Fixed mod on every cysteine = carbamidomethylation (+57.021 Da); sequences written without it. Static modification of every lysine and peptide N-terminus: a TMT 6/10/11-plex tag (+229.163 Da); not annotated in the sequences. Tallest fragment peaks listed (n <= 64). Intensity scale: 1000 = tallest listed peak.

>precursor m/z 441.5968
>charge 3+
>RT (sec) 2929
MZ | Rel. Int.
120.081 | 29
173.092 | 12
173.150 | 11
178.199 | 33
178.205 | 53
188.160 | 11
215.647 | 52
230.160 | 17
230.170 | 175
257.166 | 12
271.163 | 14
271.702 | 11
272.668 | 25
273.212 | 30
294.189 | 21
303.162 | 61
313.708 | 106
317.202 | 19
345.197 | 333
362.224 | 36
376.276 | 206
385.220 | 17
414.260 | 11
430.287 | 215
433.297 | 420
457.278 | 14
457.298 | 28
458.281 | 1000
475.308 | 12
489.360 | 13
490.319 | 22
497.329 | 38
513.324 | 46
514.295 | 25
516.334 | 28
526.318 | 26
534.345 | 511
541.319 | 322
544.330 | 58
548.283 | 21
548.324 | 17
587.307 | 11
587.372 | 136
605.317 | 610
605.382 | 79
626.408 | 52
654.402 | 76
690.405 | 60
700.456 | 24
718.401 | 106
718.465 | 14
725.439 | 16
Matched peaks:
* 376.276 = y_1 +K
* 433.297 = y_2 +G
* 534.345 = y_3 +T
* 605.382 = y_4 +A
* 718.465 = y_5 +L
* 345.197 = b_1 +D
* 458.281 = b_2 +I
* 605.317 = b_3 +M(+15.99)
* 718.401 = b_4 +L
* 516.334 = y_3-H2O
* 587.372 = y_4-H2O
* 294.189 = y_4-H2O++
* 700.456 = y_5-H2O
* 541.319 = b_3-CH4SO
* 587.307 = b_3-H2O
* 654.402 = b_4-CH4SO
* 725.439 = b_5-CH4SO
* 317.202 = a_1
* 430.287 = a_2
* 690.405 = a_4
* 173.092 = internal-AT
* 230.170 = cleaved tag
Suggested sequence: DIM(+15.99)LATGK
Certainty: high
Formula: C52[13C]8H105N11[15N]2O17S
Calculated mass: 1321.7681 Da
Precursor error: +0.3 ppm
Bonds covered: 7 of 7
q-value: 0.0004
Source protein: Fatty acid synthase (Fasn, P19096)
Position in protein: 1568-1575
Organism: Mus musculus
Precursor neutral mass: 1321.769 Da

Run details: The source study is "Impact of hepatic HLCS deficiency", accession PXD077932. This sample is of Mus musculus origin. Sample details: run type: fraction series; material: liver; genotype: Hlcs floxed; time: 24 h fasted; tmt mix: eGFP-injected control and iCre-injected Hlcs liver knockout; fraction: 5. For digestion, trypsin was used. Instrument: Orbitrap Fusion Lumos, HCD.